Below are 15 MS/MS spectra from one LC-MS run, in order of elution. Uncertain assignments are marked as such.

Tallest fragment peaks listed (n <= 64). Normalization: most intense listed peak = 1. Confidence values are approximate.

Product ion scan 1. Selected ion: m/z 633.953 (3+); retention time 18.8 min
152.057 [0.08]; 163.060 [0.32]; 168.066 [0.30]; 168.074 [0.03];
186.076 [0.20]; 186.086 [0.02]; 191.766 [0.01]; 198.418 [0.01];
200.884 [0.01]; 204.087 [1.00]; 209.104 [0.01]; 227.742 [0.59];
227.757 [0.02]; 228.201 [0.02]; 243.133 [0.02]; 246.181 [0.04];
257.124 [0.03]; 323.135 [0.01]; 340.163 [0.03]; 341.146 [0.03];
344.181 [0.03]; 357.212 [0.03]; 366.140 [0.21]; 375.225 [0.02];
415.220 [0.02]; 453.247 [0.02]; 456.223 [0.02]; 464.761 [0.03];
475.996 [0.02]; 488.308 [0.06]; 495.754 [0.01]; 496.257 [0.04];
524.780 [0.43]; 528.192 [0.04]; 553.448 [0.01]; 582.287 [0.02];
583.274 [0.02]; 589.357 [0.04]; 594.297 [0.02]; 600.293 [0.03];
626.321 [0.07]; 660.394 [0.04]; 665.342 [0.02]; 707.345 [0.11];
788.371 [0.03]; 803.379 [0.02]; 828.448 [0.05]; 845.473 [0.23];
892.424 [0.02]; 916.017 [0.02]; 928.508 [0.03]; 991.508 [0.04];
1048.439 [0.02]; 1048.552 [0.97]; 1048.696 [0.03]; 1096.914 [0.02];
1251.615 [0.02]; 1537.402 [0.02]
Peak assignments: HexNAc-2H2O oxonium at 168.066, b2-H2O at 168.074, HexNAc-H2O oxonium at 186.076, b2 at 186.086, HexNAc oxonium at 204.087, IE internal at 243.133, y2 at 246.181, b3 at 257.124, b4-H2O at 340.163, b4-NH3 at 341.146, TIE internal at 344.181, y3-H2O at 357.212, HexHexNAc oxonium at 366.140, y3 at 375.225, ATIE internal at 415.220, b5-H2O at 453.247, y4 at 488.308, Y1^2 at 524.780, Hex2HexNAc oxonium at 528.192, b6-H2O at 582.287, b6-NH3 at 583.274, y5 at 589.357, b6 at 600.293, Y2^2 at 626.321, y6 at 660.394, Y3^2 at 707.345, Y4^2 at 788.371, Y0 at 845.473, Y1 at 1048.552
Peptide candidates:
1. AN(HexNAc2Hex4)ATIEVK 0.90
Molecular formula: C76H130N12O43
Monoisotopic mass: 1898.8355 Da
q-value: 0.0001
Stretches of unproven order: A1-N2, V7-K8

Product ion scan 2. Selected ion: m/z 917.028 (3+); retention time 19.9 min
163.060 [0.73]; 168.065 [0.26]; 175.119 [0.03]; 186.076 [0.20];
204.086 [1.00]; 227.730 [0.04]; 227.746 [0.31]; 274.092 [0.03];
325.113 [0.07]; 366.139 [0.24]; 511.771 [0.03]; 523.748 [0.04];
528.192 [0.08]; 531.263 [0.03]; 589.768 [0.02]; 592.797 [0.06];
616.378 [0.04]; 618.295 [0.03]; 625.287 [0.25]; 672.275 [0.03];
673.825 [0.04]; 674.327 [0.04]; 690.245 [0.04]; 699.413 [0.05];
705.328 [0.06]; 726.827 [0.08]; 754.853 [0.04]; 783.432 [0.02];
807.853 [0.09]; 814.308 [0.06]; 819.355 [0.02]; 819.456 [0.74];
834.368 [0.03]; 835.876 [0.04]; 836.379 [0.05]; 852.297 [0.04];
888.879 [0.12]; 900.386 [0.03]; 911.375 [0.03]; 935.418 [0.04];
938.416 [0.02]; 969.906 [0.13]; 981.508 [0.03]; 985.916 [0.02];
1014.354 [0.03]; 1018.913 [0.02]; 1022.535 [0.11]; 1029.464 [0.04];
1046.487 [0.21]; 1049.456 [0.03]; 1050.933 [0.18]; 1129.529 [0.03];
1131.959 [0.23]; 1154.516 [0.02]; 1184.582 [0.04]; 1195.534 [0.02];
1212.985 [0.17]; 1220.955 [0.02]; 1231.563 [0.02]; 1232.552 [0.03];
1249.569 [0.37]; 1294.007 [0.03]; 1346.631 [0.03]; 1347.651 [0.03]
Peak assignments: HexNAc-2H2O oxonium at 168.065, HexNAc-H2O oxonium at 186.076, HexNAc oxonium at 204.086, HexHexNAc oxonium at 366.139, Y0^2 at 523.748, Hex2HexNAc oxonium at 528.192, Y1^2 at 625.287, b6 at 672.275, Y2^2 at 726.827, Y3^2 at 807.853, Y4^2 at 888.879, b8 at 900.386, Y5^2 at 969.906, Y0 at 1046.487, Y1 at 1249.569
Peptide candidates:
1. N(HexNAc2Hex8)GTHFDIDK 0.90
Molecular formula: C109H173N15O66
Monoisotopic mass: 2748.0642 Da
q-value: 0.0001
Stretches of unproven order: N1-D6, I7-D8

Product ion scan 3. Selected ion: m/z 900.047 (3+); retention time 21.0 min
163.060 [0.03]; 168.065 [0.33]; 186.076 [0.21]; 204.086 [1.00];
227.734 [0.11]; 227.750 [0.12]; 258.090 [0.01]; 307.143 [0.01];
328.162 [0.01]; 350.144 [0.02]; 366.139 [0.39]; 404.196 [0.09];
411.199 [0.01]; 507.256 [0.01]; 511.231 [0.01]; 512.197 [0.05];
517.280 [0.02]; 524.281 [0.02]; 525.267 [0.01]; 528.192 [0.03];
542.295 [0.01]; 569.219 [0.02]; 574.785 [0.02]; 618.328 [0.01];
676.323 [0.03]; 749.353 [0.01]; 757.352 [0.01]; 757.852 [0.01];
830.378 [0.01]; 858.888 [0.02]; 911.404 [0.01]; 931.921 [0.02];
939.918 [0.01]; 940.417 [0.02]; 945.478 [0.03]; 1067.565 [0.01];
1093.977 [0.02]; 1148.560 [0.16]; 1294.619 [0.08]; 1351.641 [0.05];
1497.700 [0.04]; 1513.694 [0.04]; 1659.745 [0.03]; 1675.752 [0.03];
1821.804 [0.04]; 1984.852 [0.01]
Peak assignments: HexNAc-2H2O oxonium at 168.065, HexNAc-H2O oxonium at 186.076, HexNAc oxonium at 204.086, PC(cam) internal at 258.090, y2 at 307.143, b4 at 328.162, HexHexNAc oxonium at 366.139, y3 at 404.196, b5-H2O at 411.199, HexHexNAcFuc oxonium at 512.197, y4 at 517.280, b6-H2O at 524.281, b6-NH3 at 525.267, Hex2HexNAc oxonium at 528.192, b6 at 542.295, Y1^2 at 574.785, y5 at 618.328, Y2^2 at 676.323, Y2+Fuc^2 at 749.353, Y3^2 at 757.352, Y3^2 M+1 at 757.852, Y0 at 945.478, Y1 at 1148.560, Y1+Fuc at 1294.619, Y2 at 1351.641, Y2+Fuc at 1497.700, Y3 at 1513.694, Y4 at 1675.752
Peptide candidates:
1. GGNVTLPC(cam)K carrying about 1753 Da of N-glycan of unsettled composition 0.90

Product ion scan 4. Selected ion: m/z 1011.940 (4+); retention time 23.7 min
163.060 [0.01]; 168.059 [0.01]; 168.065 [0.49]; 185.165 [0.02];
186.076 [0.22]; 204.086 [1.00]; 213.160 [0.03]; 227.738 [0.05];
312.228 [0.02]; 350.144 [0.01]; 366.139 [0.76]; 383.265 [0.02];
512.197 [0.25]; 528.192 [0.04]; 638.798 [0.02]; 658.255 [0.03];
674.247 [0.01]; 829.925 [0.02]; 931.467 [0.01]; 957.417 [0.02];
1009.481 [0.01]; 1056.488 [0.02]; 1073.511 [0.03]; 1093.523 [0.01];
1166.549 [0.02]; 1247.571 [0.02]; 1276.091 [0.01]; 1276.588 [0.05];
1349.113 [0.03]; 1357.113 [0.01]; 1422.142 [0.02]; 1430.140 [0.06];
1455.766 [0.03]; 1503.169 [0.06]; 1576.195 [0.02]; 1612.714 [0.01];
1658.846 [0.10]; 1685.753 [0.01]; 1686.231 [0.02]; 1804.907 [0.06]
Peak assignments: HexNAc-2H2O oxonium at 168.065, a2 at 185.165, HexNAc-H2O oxonium at 186.076, HexNAc oxonium at 204.086, b2 at 213.160, b3 at 312.228, HexHexNAc oxonium at 366.139, b4 at 383.265, HexHexNAcFuc oxonium at 512.197, Hex2HexNAc oxonium at 528.192, Y1^2 at 829.925, Y2^2 at 931.467, y10-NH3 at 1056.488, y10 at 1073.511, Y4^2 at 1093.523, Y0 at 1455.766, Y1 at 1658.846, Y1+Fuc at 1804.907
Peptide candidates:
1. VLVAPPSEEANTTK plus an N-glycan near 2588 Da; its composition is open, taking the precursor as the M+1 isotope peak 0.90

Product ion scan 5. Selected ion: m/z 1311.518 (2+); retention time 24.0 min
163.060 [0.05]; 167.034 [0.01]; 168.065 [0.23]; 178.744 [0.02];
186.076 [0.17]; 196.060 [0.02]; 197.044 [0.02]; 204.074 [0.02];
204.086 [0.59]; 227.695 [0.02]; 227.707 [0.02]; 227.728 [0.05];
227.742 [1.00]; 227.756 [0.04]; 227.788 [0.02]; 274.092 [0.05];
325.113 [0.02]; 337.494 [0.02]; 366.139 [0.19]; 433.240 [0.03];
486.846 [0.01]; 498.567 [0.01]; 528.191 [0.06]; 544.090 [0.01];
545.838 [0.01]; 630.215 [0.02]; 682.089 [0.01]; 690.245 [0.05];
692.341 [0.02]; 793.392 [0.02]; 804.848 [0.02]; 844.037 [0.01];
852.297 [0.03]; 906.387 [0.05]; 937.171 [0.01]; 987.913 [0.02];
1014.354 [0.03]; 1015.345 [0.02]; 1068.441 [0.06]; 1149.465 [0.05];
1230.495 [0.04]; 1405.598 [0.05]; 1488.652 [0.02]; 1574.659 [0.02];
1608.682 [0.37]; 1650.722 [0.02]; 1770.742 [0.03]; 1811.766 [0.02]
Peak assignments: HexNAc-2H2O oxonium at 168.065, HexNAc-H2O oxonium at 186.076, HexNAc oxonium at 204.086, HexHexNAc oxonium at 366.139, y4 at 433.240, Hex2HexNAc oxonium at 528.191, y6 at 692.341, y7 at 793.392, Y1^2 at 804.848, Y2^2 at 906.387, Y4^2 at 1068.441, Y5^2 at 1149.465, Y0 at 1405.598, Y1 at 1608.682, Y2 at 1811.766
Peptide candidates:
1. DYGN(HexNAc2Hex5)YTC(cam)VATNK 0.90
Molecular formula: C105H164N18O57S
Monoisotopic mass: 2621.0208 Da
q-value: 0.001
Stretches of unproven order: D1-Y5, C7-V8, A9-K12

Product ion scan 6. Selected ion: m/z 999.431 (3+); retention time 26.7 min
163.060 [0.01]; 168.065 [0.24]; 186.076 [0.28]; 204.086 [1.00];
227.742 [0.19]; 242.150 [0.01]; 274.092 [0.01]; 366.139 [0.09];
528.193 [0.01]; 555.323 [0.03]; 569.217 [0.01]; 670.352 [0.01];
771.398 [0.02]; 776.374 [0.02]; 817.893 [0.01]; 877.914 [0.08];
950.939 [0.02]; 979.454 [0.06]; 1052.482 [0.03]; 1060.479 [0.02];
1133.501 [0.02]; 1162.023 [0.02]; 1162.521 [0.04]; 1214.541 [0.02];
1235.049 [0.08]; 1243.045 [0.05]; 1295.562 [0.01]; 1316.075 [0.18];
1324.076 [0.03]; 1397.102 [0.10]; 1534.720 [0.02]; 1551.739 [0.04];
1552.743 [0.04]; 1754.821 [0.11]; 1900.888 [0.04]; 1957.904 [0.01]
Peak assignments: HexNAc-2H2O oxonium at 168.065, HexNAc-H2O oxonium at 186.076, HexNAc oxonium at 204.086, b2 at 242.150, HexHexNAc oxonium at 366.139, Hex2HexNAc oxonium at 528.193, y5 at 555.323, y6 at 670.352, y7 at 771.398, Y0^2 at 776.374, Y1^2 at 877.914, Y1+Fuc^2 at 950.939, Y2^2 at 979.454, Y2+Fuc^2 at 1052.482, Y3^2 at 1060.479, Y0 at 1551.739, Y0 M+1 at 1552.743, Y1 at 1754.821, Y1+Fuc at 1900.888, Y2 at 1957.904
Peptide candidates:
1. IQDFN(HexNAc4Hex3Fuc1)YTDHTLGK 0.90
Molecular formula: C125H194N22O62
Monoisotopic mass: 2995.2704 Da
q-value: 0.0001
Stretches of unproven order: I1-Q2, D3-Y6, H9-K13

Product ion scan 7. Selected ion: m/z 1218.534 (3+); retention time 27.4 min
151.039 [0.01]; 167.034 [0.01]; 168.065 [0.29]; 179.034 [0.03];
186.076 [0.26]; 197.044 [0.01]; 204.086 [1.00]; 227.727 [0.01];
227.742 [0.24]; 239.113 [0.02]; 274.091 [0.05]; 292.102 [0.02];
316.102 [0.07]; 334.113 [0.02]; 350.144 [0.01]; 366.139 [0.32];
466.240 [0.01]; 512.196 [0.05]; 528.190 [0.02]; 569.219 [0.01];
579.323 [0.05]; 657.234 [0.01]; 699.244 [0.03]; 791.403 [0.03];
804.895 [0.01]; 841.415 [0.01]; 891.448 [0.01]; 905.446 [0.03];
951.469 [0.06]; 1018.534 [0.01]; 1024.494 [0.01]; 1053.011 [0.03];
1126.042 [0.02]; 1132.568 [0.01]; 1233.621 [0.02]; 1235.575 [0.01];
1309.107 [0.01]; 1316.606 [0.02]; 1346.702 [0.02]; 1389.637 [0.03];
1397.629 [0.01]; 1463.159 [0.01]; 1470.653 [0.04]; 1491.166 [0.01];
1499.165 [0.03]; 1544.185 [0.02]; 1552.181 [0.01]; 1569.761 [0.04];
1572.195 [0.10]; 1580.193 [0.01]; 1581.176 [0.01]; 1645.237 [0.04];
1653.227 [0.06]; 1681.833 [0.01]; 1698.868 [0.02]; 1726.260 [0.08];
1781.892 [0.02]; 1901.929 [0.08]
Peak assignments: HexNAc-2H2O oxonium at 168.065, HexNAc-H2O oxonium at 186.076, HexNAc oxonium at 204.086, b2 at 239.113, NeuAc-H2O oxonium at 274.091, NeuAc oxonium at 292.102, HexHexNAc oxonium at 366.139, b4 at 466.240, Hex2HexNAc oxonium at 528.190, y4 at 579.323, HexHexNAcNeuAc oxonium at 657.234, y6 at 791.403, y7 at 905.446, Y1^2 at 951.469, y8 at 1018.534, Y2^2 at 1053.011, y9 at 1132.568, b11 at 1233.621, y11 at 1346.702, Y0 at 1698.868, Y1 at 1901.929
Peptide candidates:
1. THNLTNLNPDLQYR with an N-glycan of about 1955 Da, composition not settled 0.90

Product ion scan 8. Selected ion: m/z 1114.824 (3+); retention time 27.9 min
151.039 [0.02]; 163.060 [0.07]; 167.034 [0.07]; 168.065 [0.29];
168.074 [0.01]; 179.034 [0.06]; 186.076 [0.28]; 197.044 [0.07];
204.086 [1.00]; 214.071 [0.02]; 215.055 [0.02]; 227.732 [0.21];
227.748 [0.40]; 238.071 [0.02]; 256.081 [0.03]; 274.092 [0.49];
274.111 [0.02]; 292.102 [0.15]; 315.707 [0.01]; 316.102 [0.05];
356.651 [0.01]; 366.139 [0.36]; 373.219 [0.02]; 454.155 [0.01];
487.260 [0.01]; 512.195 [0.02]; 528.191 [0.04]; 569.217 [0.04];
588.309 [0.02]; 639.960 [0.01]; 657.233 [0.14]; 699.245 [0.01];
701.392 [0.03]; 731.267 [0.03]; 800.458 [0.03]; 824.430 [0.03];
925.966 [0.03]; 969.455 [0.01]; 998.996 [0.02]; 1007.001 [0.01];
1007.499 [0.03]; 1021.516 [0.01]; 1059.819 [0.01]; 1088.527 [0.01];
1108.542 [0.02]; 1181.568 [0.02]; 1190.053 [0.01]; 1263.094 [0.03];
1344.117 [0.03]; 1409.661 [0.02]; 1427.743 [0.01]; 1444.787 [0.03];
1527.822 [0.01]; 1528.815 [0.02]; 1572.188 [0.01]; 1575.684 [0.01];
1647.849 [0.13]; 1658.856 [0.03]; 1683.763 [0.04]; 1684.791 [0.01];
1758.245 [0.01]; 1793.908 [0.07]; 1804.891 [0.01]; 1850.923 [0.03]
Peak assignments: HexNAc-2H2O oxonium at 168.065, b2-H2O at 168.074, HexNAc-H2O oxonium at 186.076, HexNAc oxonium at 204.086, NeuAc-H2O oxonium at 274.092, NeuAc oxonium at 292.102, HexHexNAc oxonium at 366.139, y3 at 373.219, y4 at 487.260, HexHexNAcFuc oxonium at 512.195, Hex2HexNAc oxonium at 528.191, y5 at 588.309, HexHexNAcNeuAc oxonium at 657.233, y6 at 701.392, y7 at 800.458, Y1^2 at 824.430, Y2^2 at 925.966, Y2+Fuc^2 at 998.996, Y3^2 at 1007.001, Y3^2 M+1 at 1007.499, Y0 at 1444.787, Y1 at 1647.849, Y1+Fuc at 1793.908, Y2 at 1850.923
Peptide candidates:
1. AN(HexNAc4Hex4Fuc1NeuAc1)STGTLVITNPTR 0.90
Molecular formula: C133H224N24O74
Monoisotopic mass: 3341.4503 Da
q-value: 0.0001
Stretches of unproven order: A1-L7, P12-R14

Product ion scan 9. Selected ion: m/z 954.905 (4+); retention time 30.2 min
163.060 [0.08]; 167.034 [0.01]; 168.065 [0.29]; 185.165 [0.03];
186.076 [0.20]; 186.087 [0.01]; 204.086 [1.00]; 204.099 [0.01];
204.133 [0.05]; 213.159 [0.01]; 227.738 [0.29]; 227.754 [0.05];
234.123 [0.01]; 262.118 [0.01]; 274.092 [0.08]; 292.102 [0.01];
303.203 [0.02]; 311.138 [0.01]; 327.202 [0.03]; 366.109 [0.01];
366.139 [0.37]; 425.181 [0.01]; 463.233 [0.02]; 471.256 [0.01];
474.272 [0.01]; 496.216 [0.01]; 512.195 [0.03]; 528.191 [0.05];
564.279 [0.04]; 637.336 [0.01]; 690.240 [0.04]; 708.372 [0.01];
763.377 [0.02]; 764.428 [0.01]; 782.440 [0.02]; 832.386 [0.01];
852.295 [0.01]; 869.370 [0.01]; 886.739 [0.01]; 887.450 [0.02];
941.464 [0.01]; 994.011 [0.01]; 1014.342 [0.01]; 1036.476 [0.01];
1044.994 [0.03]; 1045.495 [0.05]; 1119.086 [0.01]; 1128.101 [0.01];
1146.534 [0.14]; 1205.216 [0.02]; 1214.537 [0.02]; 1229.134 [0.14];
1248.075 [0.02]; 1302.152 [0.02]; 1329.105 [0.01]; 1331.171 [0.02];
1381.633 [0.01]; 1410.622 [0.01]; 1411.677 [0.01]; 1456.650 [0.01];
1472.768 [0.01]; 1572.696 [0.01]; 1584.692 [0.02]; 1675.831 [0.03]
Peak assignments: HexNAc-2H2O oxonium at 168.065, a2 at 185.165, HexNAc-H2O oxonium at 186.076, AN internal at 186.087, HexNAc oxonium at 204.086, y2 at 204.133, b2 at 213.159, NF-CO internal at 234.123, NF internal at 262.118, y3 at 303.203, FY internal at 311.138, b3 at 327.202, HexHexNAc oxonium at 366.139, NFY internal at 425.181, y4 at 463.233, b4 at 474.272, NFYA internal at 496.216, HexHexNAcFuc oxonium at 512.195, Hex2HexNAc oxonium at 528.191, y5 at 564.279, b5 at 637.336, b6 at 708.372, Y2^3 at 832.386, Y0^2 at 1044.994, Y0^2 M+1 at 1045.495, Y1^2 at 1146.534, Y2^2 at 1248.075, Y3^2 at 1329.105, y13 at 1381.633
Peptide candidates:
1. VINFYAGANQSM(ox)NVTC(cam)VGK, glycosylated (about 1728 Da of glycan, composition uncertain) 0.90

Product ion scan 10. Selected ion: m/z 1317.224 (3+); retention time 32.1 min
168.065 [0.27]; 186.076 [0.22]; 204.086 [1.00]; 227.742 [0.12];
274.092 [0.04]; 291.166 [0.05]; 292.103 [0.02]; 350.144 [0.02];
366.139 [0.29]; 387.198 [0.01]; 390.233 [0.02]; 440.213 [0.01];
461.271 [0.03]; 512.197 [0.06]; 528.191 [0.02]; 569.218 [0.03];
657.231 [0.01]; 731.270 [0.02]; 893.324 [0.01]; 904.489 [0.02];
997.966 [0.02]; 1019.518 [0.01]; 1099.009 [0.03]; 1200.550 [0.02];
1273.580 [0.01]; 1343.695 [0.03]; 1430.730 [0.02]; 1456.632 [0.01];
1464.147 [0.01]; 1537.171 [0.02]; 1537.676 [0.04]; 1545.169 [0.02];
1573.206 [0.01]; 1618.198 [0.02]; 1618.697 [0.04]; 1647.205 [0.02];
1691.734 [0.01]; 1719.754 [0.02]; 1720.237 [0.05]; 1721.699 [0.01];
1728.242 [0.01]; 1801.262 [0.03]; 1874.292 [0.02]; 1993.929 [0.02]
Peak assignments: HexNAc-2H2O oxonium at 168.065, HexNAc-H2O oxonium at 186.076, HexNAc oxonium at 204.086, y3 at 291.166, HexHexNAc oxonium at 366.139, y4 at 390.233, PNLD internal at 440.213, y5 at 461.271, HexHexNAcFuc oxonium at 512.197, Hex2HexNAc oxonium at 528.191, b7-NH3 at 731.270, y9 at 904.489, y10 at 1019.518, Y1^2 at 1099.009, Y2^2 at 1200.550, Y2+Fuc^2 at 1273.580, y13 at 1343.695, y14 at 1430.730, Y0 at 1993.929
Peptide candidates:
1. TNSTC(cam)SPNLDAC(cam)LVAVSGK plus an N-glycan near 1956 Da; its composition is open 0.90

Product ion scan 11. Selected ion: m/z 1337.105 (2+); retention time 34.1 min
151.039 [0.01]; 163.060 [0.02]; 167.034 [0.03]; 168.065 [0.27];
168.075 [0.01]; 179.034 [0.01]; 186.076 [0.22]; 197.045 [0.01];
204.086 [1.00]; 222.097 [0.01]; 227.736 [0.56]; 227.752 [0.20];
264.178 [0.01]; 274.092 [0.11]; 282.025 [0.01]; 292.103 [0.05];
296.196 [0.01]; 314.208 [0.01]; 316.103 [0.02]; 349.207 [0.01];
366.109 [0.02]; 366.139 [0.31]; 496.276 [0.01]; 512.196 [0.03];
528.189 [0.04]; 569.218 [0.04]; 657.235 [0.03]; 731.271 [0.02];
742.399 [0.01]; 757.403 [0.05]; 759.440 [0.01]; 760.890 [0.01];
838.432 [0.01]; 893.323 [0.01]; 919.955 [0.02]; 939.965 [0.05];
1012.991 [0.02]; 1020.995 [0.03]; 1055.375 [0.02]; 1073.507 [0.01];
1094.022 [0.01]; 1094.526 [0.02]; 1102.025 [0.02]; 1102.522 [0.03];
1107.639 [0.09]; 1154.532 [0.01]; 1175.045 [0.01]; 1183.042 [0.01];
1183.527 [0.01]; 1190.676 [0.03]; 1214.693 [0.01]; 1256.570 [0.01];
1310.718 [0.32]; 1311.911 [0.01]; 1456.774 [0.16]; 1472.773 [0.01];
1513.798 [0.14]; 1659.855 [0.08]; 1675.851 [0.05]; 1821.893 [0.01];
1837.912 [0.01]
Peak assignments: HexNAc-2H2O oxonium at 168.065, HexNAc-H2O oxonium at 186.076, HexNAc oxonium at 204.086, b3-H2O at 296.196, b3 at 314.208, y3 at 349.207, HexHexNAc oxonium at 366.139, y4 at 496.276, HexHexNAcFuc oxonium at 512.196, Hex2HexNAc oxonium at 528.189, b7-NH3 at 742.399, Y2^2 at 757.403, b7 at 759.440, Y3^2 at 838.432, Y0 at 1107.639, Y1 at 1310.718, Y1+Fuc at 1456.774, Y2 at 1513.798, Y2+Fuc at 1659.855, Y3 at 1675.851, Y4 at 1837.912
Peptide candidates:
1. VLTLANFTTK plus an N-glycan near 1566 Da; its composition is open 0.90

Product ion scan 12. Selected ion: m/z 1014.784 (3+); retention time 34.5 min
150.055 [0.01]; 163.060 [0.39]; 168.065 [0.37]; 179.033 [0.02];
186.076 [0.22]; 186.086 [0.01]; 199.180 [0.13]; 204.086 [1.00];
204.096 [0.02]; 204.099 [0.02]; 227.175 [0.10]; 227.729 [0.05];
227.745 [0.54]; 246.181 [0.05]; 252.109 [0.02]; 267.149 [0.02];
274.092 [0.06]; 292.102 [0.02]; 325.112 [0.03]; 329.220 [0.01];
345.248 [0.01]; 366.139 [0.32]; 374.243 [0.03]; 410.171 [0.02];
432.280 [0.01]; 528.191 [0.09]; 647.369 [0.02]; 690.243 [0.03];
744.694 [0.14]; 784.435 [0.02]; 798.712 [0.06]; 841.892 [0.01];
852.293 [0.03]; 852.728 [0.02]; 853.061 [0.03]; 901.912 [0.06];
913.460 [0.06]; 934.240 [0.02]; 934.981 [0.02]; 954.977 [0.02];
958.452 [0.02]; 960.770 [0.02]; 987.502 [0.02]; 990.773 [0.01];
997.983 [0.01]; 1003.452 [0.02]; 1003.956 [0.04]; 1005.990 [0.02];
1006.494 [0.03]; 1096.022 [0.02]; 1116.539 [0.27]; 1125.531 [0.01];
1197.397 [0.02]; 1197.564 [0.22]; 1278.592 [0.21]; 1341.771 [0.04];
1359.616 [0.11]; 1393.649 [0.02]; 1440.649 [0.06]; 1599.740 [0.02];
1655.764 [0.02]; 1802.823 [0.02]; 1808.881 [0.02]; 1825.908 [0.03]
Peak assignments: HexNAc-2H2O oxonium at 168.065, HexNAc-H2O oxonium at 186.076, a2 at 199.180, HexNAc oxonium at 204.086, b2 at 227.175, y2 at 246.181, HN internal at 252.109, y3 at 345.248, HexHexNAc oxonium at 366.139, b3 at 374.243, FFD internal at 410.171, y4 at 432.280, Hex2HexNAc oxonium at 528.191, y6 at 647.369, Y2^3 at 744.694, y7 at 784.435, Y3^3 at 798.712, Y4^3 at 852.728, Y4^3 M+1 at 853.061, Y2^2 at 1116.539, Y3^2 at 1197.564, Y4^2 at 1278.592, Y5^2 at 1359.616, y13 at 1599.740, Y0 at 1825.908
Peptide candidates:
1. LLFFDNYEHNTSVVK carrying about 1216 Da of N-glycan of unsettled composition 0.90

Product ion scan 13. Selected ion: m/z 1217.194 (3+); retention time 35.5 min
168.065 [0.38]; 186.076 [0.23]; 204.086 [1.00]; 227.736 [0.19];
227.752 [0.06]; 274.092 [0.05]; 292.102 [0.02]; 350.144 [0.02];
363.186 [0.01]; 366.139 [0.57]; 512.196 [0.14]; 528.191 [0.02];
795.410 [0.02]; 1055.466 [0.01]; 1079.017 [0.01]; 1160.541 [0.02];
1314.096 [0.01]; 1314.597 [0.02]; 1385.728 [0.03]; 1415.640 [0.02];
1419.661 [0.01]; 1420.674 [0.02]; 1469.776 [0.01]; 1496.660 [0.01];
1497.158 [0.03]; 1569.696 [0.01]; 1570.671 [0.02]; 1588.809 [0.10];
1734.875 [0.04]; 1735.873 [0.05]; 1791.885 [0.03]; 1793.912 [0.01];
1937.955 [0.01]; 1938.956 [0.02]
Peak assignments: none made
Peptide candidates: unassigned

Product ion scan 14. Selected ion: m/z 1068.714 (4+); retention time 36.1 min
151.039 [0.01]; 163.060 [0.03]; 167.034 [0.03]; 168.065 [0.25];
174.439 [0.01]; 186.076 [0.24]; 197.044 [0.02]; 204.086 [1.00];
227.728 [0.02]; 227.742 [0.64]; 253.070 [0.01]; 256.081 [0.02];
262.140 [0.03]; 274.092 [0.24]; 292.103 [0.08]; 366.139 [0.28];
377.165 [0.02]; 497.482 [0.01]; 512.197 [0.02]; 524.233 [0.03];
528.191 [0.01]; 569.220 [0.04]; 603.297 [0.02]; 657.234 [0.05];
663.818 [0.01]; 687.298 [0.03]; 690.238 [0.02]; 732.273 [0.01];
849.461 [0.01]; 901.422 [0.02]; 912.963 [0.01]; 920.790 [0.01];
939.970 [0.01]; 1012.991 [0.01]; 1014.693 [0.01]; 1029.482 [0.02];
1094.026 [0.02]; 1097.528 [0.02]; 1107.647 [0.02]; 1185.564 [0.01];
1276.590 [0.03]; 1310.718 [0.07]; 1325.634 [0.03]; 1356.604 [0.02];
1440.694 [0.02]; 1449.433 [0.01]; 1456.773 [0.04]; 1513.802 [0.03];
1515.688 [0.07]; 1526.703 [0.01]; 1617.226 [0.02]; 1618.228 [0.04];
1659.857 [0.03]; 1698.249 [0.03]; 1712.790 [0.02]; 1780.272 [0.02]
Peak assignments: HexNAc-2H2O oxonium at 168.065, HexNAc-H2O oxonium at 186.076, HexNAc oxonium at 204.086, y2 at 262.140, HexHexNAc oxonium at 366.139, y3 at 377.165, HexHexNAcFuc oxonium at 512.197, y4 at 524.233, Hex2HexNAc oxonium at 528.191, y5 at 687.298, y7 at 901.422, y8 at 1029.482, y11 at 1325.634, Y1^2 at 1515.688, y13 at 1526.703, Y2^2 at 1617.226, Y3^2 at 1698.249, y14 at 1712.790
Peptide candidates:
1. VDQNDNTSLQWSNPAQQTLYFDDK, glycosylated (about 1445 Da of glycan, composition uncertain) 0.90

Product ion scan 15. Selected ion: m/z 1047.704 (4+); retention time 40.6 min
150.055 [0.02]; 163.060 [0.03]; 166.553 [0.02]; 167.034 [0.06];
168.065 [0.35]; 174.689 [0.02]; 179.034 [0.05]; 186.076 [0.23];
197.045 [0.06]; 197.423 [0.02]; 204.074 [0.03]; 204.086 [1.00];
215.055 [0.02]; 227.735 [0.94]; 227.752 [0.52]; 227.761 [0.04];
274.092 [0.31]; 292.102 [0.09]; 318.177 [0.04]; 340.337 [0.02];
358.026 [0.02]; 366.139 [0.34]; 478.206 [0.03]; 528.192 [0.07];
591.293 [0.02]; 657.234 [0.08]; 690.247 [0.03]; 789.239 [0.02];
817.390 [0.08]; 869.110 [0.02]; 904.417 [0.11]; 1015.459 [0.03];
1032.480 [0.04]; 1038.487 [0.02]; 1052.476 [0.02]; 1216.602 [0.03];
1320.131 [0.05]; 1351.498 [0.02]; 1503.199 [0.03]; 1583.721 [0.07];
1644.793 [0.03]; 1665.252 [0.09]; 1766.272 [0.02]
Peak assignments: HexNAc-2H2O oxonium at 168.065, HexNAc-H2O oxonium at 186.076, HexNAc oxonium at 204.086, NeuAc-H2O oxonium at 274.092, NeuAc oxonium at 292.102, y3 at 318.177, HexHexNAc oxonium at 366.139, y4 at 478.206, Hex2HexNAc oxonium at 528.192, y5 at 591.293, HexHexNAcNeuAc oxonium at 657.234, y7 at 817.390, y8 at 904.417, y9-NH3 at 1015.459, y9 at 1032.480, y11 at 1216.602, Y1^2 at 1320.131, Y4^2 at 1583.721
Peptide candidates:
1. SLGEVN(HexNAc4Hex4NeuAc1)FTATAEALQSPELC(cam)GNK 0.90
Molecular formula: C170H275N33O86S
Monoisotopic mass: 4186.7881 Da
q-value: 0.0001
Stretches of unproven order: S1-E12, A13-L14, P17-E18, G21-K23

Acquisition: The sample was digested using trypsin. Dissociation method: HCD.